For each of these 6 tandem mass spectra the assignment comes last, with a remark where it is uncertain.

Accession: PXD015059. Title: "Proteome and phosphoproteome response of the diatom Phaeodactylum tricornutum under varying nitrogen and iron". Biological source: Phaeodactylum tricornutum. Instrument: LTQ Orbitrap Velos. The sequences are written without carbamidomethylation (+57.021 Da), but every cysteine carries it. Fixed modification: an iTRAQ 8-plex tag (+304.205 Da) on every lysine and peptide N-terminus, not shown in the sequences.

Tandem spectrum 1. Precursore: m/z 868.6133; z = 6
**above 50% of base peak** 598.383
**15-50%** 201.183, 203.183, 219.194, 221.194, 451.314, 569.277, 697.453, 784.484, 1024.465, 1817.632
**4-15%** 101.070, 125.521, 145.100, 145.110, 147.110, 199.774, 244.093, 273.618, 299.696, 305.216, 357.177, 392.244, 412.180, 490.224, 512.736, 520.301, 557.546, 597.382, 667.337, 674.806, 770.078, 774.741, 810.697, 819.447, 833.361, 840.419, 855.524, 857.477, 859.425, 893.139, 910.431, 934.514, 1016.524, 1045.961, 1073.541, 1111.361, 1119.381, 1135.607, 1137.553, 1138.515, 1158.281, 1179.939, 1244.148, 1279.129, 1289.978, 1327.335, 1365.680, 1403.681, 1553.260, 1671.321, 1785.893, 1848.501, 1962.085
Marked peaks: none
Possible sequences: no reliable match

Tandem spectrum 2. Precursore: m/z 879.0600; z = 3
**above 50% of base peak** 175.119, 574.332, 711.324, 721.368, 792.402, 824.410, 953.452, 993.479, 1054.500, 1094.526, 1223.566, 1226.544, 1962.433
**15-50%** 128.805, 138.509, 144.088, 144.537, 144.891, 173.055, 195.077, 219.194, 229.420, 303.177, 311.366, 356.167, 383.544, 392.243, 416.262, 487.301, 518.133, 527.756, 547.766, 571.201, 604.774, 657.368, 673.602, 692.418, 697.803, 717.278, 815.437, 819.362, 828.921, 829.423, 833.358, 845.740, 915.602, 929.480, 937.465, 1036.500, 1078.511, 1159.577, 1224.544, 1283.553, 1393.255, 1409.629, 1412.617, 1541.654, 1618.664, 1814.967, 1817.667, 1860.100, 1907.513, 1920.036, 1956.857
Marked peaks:
- 175.12: y1 +R
- 303.18: y2 +Q
- 416.26: y3 +L
- 487.30: y4 +A
- 574.33: y5 +S
- 721.37: y6 +M(ox)
- 792.40: y7 +A
- 993.48: y9 +NS
- 1094.53: y10 +T
- 547.77: y10++
- 1223.57: y11 +E
- 1409.63: y13 +GE
- 392.24: b1 +S
- 711.32: b4 +GDM(ox)
- 824.41: b5 +I
- 953.45: b6 +E
- 1054.50: b7 +T
- 1226.54: b9 +GD
- 1412.62: b11 +GE
- 1541.65: b12 +E
- 657.37: y6-CH4SO
- 815.44: y8-CH4SO
- 929.48: y9-CH4SO
- 1159.58: y11-CH4SO
- 833.36: y16-NH3++
- 1036.50: b7-H2O
- 173.06: internal GD
Possible sequences:
  SGDM(ox)IETGDGEETNSAM(ox)SALQR (99%)

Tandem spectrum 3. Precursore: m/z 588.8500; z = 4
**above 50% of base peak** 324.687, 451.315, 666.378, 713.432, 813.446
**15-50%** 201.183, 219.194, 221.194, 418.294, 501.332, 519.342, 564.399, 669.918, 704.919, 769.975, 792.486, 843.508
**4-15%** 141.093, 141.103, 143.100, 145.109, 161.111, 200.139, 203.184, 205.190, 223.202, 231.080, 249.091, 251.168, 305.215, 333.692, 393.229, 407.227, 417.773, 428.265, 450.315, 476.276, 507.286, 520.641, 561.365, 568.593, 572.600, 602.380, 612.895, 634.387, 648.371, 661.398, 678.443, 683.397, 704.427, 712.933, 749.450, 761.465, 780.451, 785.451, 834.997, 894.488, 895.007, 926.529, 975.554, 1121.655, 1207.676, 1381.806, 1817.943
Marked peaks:
- 451.32: y1 +K
- 564.40: y2 +I
- 678.44: y3 +N
- 792.49: y4 +N
- 612.90: y5++ +K
- 669.92: y6++ +N
- 713.43: y7++ +S
- 769.98: y8++ +L
- 843.51: y9++ +F
- 418.29: b1 +L
- 519.34: b2 +T
- 666.38: b3 +M(ox)
- 813.45: b4 +F
- 926.53: b5 +L
- 780.45: b8++ +SNK
- 894.49: b10++ +NN
- 704.43: y7-H2O++
- 704.92: y7-NH3++
- 761.47: y8-NH3++
- 835.00: y9-NH3++
- 501.33: b2-H2O
- 602.38: b3-CH4SO
- 648.37: b3-H2O
- 749.45: b4-CH4SO
- 785.45: a4
- 572.60: precursor-CH4SO++++
- 231.08: internal TM(ox)-H2O
- 249.09: internal TM(ox)
- 634.39: internal SNK
- 661.40: internal NKN
- 305.22: intact tag
Possible sequences:
  LTM(ox)FLSNKNNIK with an M+1 precursor (99%)

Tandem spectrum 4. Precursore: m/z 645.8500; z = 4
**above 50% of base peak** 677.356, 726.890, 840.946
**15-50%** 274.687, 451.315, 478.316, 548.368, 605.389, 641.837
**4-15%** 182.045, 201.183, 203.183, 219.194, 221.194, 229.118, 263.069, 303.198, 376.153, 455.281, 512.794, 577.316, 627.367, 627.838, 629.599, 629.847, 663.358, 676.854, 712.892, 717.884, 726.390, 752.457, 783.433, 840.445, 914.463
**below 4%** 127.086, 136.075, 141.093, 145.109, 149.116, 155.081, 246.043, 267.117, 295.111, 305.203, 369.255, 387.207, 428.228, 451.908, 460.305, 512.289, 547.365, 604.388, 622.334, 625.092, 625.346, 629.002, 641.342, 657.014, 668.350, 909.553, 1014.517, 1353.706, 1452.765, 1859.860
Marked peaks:
- 451.32: y1 +K
- 548.37: y2 +P
- 274.69: y2++
- 605.39: y3 +G
- 303.20: y3++
- 752.46: y4 +F
- 1014.52: y6 +DM(ox)
- 369.26: b1++ +K
- 909.55: b3 +GD
- 455.28: b3++
- 512.79: b4++ +D
- 577.32: b5++ +E
- 641.84: b6++ +E
- 1353.71: b7 +A
- 677.36: b7++
- 1452.77: b8 +V
- 726.89: b8++
- 783.43: b9++ +I
- 840.95: b10++ +D
- 914.46: b11++ +M(ox)
- 668.35: b7-H2O++
- 717.88: b8-H2O++
- 629.60: precursor-CH4SO++++
- 641.34: precursor-NH3++++
- 127.09: internal GP-CO
- 155.08: internal GP
- 229.12: internal ID
- 263.07: internal DM(ox)
- 267.12: internal M(ox)F-CO
- 295.11: internal M(ox)F
- 376.15: internal IDM(ox)
- 629.85: precursor-CH4SO++++ M+1
Possible sequences:
  KGDDEEAVIDM(ox)FGPK with an M+1 precursor (99%)

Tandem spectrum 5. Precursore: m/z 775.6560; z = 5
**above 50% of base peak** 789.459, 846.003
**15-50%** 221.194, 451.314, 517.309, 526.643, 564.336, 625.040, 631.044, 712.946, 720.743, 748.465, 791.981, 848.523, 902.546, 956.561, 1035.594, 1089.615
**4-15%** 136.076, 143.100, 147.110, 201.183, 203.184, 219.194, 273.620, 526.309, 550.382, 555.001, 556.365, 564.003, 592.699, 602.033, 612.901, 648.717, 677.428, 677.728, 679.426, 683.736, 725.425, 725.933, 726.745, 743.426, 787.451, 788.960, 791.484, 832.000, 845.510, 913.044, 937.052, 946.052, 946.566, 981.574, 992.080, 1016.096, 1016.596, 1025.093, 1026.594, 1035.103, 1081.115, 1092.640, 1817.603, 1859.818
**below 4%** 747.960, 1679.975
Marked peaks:
- 451.31: y1 +K
- 550.38: y2 +V
- 679.43: y3 +E
- 556.37: y4++ +K
- 612.90: y5++ +L
- 677.43: y6++ +E
- 712.95: y7++ +A
- 748.47: y8++ +A
- 791.98: y9++ +S
- 848.52: y10++ +L
- 913.04: y11++ +E
- 956.56: y12++ +S
- 992.08: y13++ +A
- 1035.59: y14++ +S
- 725.43: b8++
- 789.46: b9++ +Q
- 526.64: b9+++
- 846.00: b10++ +I
- 564.34: b10+++
- 902.55: b11++ +I
- 602.03: b11+++
- 946.05: b12++ +S
- 631.04: b12+++
- 981.57: b13++ +A
- 1025.09: b14++ +S
- 683.74: b14+++
- 1089.62: b15++ +E
- 726.75: b15+++
- 1026.59: y14-H2O++
- 937.05: b12-H2O++
- 1016.10: b14-H2O++
- 725.93: b8++ M+1
- 946.57: b12++ M+1
- 1016.60: b14-H2O++ M+1
Possible sequences:
  AKRGEVEAQIISASELSAAELKEVK with an M+1 precursor (99%)

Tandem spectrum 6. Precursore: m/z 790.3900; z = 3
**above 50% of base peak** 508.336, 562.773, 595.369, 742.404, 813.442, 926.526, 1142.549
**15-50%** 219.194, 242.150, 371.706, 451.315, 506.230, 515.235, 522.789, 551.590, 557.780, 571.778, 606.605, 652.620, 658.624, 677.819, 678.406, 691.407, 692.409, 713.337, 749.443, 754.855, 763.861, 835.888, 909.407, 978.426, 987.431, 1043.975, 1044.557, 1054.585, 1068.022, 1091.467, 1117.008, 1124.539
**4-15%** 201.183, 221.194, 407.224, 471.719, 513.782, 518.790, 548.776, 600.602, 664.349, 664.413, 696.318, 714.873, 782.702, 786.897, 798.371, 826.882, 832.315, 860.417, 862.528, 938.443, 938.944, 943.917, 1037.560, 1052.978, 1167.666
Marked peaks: none
Possible sequences: unidentified